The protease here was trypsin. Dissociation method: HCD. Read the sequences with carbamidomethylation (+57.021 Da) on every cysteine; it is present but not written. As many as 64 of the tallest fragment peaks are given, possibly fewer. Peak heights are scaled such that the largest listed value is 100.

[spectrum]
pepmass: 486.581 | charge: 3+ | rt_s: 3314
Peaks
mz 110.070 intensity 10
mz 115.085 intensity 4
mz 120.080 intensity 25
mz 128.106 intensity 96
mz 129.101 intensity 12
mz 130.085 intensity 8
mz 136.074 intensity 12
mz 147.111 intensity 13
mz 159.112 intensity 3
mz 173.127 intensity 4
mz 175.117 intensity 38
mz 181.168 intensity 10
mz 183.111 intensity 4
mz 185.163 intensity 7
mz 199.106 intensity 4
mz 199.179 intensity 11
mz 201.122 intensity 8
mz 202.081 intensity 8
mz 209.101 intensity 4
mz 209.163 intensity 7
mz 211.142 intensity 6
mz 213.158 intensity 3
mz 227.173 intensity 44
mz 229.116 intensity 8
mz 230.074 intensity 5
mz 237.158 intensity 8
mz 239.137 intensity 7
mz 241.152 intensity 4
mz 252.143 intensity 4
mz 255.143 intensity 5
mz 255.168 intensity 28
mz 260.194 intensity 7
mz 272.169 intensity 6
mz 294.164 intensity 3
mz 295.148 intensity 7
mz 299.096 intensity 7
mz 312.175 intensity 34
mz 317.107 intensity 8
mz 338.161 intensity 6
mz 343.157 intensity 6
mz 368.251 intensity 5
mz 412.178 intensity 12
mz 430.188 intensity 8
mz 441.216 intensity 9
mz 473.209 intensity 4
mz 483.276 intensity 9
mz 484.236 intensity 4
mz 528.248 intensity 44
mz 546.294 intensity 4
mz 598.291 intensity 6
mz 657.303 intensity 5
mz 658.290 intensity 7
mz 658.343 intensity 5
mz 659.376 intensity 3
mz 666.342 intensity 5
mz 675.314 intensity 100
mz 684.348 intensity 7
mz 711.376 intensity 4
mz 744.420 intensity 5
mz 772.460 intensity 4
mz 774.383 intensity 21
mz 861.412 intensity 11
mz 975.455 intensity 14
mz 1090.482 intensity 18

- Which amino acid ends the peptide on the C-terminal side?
  R (arginine).

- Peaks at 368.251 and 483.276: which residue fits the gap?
  The spacing of 115.025 matches aspartate (D), whose residue mass is 115.027.

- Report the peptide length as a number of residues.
  Number of residues: 12.

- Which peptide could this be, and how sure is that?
  [+42.0106]-IVLDNSVFSEHR, very likely, 90%

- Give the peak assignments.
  {"175.117": "y1 +R", "312.175": "y2 +H", "441.216": "y3 +E", "528.248": "y4 +S", "675.314": "y5 +F", "338.161": "y5²⁺", "774.383": "y6 +V", "861.412": "y7 +S", "975.455": "y8 +N", "1090.482": "y9 +D", "255.168": "b2 +[+42.0106]-IV", "368.251": "b3 +L", "483.276": "b4 +D", "684.348": "b6 +NS", "294.164": "y2-H2O", "295.148": "y2-NH3", "657.303": "y5-H2O", "658.290": "y5-NH3", "237.158": "b2-H2O", "666.342": "b6-H2O", "128.106": "a1", "227.173": "a2", "185.163": "internal VL-CO", "201.122": "internal LD-CO", "202.081": "internal NS", "213.158": "internal VL", "229.116": "internal LD", "230.074": "internal DN", "299.096": "internal DNS-H2O", "317.107": "internal DNS", "343.157": "internal LDN", "430.188": "internal LDNS", "110.070": "imm. H", "120.080": "imm. F"}

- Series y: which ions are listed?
  y1, y2, y3, y4, y5, y6, y7, y8 and y9.

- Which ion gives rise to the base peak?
  m/z 675.314, ion y5, the last 5 residues (FSEHR), charge 1+.

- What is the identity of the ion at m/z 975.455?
  m/z: 975.455 | Ion: y8 | Description: the last 8 residues (NSVFSEHR), charge 1+